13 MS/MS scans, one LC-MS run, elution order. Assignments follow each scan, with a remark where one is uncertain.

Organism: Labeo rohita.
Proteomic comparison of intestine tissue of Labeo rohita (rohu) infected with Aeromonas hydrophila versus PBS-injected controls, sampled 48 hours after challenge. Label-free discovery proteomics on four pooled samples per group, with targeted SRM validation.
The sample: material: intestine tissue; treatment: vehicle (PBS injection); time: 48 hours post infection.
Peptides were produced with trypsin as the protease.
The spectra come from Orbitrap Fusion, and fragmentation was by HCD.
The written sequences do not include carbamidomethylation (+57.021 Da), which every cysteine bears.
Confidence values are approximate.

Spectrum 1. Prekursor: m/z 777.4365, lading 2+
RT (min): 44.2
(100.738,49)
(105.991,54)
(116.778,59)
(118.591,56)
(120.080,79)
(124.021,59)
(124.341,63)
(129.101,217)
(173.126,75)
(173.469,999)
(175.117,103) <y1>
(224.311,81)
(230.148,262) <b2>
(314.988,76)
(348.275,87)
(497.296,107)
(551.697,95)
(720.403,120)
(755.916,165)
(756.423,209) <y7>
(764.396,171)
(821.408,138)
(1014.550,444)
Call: KTASALEPIPGGEKR
Confidence: low, 45%
Observed mass: 1552.858 Da

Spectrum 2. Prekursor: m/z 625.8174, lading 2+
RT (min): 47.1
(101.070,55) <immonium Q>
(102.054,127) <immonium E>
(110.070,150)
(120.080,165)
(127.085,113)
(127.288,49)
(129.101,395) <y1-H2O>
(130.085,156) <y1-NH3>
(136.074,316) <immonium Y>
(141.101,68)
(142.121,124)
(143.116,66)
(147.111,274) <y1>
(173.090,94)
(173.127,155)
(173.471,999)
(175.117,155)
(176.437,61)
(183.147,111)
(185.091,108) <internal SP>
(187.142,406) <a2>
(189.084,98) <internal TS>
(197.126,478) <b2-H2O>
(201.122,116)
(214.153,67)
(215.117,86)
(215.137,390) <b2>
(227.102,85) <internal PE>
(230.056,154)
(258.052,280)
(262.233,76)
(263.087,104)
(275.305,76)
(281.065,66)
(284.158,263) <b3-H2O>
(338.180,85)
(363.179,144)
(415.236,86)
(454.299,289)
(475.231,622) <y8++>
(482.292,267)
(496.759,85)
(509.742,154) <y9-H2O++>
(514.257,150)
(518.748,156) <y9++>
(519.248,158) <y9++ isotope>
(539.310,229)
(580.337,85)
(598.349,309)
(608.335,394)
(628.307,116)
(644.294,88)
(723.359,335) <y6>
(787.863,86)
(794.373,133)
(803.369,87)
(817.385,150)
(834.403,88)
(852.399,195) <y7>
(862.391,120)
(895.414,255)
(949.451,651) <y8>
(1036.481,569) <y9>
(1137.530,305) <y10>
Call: ITSPEGQDYLK
Confidence: very high, 98%
Modifications: none
Cleavages seen: 6 of 10
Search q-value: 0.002
Observed mass: 1249.620 Da

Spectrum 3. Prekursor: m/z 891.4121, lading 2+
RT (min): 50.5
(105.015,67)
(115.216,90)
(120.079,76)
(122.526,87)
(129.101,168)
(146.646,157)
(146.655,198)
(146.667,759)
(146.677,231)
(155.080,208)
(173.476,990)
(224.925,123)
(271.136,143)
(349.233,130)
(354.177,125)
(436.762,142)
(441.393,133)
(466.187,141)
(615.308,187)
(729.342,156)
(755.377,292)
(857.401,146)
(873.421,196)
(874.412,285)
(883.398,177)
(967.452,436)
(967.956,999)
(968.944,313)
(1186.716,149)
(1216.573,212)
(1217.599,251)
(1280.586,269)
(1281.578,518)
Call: none found
Observed mass: 1780.810 Da

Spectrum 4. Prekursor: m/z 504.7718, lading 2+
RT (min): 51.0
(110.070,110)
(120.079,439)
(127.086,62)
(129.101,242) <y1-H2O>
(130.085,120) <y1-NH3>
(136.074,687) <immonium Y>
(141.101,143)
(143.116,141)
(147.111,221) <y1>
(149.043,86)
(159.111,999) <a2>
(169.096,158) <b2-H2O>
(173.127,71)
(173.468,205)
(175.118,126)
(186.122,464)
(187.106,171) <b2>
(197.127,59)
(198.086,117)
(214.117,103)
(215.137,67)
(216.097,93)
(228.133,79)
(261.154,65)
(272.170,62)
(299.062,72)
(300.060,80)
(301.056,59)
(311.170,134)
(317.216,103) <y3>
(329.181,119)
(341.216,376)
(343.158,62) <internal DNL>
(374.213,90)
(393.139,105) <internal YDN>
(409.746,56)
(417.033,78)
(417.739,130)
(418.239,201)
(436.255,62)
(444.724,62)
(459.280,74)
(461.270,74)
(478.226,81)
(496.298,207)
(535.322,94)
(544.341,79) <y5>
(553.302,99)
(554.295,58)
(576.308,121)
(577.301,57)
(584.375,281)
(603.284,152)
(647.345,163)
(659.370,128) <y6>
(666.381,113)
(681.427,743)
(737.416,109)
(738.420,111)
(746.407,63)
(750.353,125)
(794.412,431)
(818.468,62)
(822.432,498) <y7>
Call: SVYDNLVAK
Confidence: high, 85%
Modifications: none
Cleavages seen: 5 of 8
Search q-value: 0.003
Observed mass: 1007.529 Da

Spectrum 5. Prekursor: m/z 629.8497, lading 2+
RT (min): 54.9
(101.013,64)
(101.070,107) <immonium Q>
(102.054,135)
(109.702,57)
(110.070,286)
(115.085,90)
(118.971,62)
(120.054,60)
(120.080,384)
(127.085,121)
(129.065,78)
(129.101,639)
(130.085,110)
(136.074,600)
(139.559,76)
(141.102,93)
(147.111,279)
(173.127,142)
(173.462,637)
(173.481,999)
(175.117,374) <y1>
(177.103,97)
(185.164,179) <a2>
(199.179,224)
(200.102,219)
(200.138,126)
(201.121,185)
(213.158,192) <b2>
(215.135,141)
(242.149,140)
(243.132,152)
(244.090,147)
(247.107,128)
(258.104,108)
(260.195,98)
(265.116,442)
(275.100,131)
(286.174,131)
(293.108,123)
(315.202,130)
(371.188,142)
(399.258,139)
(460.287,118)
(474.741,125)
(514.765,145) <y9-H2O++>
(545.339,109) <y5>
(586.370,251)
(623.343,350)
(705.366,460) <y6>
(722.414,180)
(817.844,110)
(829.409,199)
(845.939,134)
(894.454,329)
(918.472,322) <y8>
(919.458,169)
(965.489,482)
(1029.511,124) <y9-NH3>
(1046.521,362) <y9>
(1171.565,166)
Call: VLQNVCSAVLR
Confidence: moderate, 80%
Observed mass: 1257.685 Da
Looks chimeric with: EYAGDVYLTAR, charge 2, m/z 629.31; its peaks: b2 293.108, y4 460.287, y5 623.343, y6 722.414, y8 894.454, y9 965.489

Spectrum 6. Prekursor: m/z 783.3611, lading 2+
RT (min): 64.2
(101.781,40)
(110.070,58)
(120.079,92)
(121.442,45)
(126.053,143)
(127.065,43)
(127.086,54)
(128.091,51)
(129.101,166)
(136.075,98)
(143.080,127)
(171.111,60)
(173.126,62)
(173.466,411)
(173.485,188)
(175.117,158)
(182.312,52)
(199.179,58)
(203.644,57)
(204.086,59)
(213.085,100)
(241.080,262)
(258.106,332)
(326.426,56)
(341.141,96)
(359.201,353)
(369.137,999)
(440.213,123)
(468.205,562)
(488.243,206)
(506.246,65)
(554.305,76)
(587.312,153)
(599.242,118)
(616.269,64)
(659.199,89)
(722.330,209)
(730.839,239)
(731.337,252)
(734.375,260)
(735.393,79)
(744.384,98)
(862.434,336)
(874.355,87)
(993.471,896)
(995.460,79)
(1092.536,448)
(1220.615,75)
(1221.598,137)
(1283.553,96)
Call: unassigned
Observed mass: 1564.708 Da

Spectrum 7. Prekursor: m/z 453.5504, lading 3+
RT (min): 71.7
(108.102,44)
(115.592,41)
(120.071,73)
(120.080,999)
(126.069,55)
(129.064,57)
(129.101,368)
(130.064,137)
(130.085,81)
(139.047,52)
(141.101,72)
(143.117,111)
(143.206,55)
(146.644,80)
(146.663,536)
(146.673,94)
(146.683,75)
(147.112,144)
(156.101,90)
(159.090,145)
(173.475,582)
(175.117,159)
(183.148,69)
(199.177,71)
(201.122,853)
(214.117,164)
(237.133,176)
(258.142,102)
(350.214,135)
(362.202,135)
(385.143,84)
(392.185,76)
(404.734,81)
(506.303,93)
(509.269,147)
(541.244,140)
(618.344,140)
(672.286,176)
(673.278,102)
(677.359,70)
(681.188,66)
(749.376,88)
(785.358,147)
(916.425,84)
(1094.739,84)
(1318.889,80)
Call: no reliable match
Observed mass: 1357.629 Da

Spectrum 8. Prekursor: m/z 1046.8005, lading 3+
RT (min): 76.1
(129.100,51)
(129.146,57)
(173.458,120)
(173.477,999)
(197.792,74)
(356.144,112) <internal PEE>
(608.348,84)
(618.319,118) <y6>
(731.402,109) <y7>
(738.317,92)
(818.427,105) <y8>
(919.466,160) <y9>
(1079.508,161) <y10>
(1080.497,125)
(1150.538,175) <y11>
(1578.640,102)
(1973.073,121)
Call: ENSISEEVCQSDPEEAALACTSITSTGPR
Confidence: low, 60%
Observed mass: 3137.380 Da

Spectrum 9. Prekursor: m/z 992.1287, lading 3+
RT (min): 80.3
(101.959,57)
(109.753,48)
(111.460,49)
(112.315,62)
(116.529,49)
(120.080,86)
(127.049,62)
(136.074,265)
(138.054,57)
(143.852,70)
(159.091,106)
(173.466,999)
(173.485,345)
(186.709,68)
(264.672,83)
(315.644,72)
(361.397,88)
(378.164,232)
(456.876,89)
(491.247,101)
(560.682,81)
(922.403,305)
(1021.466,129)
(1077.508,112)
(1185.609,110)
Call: unassigned
Observed mass: 2973.364 Da

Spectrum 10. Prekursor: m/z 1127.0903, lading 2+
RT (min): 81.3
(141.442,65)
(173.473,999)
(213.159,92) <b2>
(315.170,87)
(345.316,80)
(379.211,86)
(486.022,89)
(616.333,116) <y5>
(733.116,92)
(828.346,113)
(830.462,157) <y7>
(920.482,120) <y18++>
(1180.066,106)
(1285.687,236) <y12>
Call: VLNSPDGEGVADAVVTLNNQIK
Confidence: low, 60%
Observed mass: 2252.166 Da

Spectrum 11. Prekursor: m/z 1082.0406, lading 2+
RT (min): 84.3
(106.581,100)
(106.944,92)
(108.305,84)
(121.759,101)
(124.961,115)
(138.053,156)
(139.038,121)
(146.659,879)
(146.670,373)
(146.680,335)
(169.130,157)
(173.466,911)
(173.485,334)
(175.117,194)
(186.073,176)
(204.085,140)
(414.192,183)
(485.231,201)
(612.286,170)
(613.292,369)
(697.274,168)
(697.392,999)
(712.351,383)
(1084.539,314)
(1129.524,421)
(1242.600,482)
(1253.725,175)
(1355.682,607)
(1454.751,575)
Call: unidentified
Observed mass: 2162.067 Da

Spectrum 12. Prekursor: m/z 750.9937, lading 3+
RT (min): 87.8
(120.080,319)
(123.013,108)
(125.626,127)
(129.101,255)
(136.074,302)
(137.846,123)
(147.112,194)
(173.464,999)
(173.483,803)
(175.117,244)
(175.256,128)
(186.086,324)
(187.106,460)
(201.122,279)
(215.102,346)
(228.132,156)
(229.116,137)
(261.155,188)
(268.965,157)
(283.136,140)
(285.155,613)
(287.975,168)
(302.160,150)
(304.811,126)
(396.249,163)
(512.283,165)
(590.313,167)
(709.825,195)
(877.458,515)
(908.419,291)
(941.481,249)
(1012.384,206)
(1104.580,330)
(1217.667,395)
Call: unassigned
Observed mass: 2249.959 Da

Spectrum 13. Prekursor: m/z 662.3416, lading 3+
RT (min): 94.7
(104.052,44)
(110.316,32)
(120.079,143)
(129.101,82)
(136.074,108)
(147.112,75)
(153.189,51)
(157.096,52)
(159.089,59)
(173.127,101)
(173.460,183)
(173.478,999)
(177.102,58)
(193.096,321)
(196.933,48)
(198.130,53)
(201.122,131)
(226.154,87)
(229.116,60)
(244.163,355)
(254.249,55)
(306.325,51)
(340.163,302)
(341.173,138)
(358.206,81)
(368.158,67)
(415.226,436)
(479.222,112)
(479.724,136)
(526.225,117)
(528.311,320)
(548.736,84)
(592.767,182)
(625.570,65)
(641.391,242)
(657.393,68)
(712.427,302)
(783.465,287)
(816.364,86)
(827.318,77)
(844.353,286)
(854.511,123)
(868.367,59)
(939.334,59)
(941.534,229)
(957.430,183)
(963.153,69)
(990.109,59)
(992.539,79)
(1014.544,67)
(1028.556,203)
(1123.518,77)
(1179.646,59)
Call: none found
Observed mass: 1984.003 Da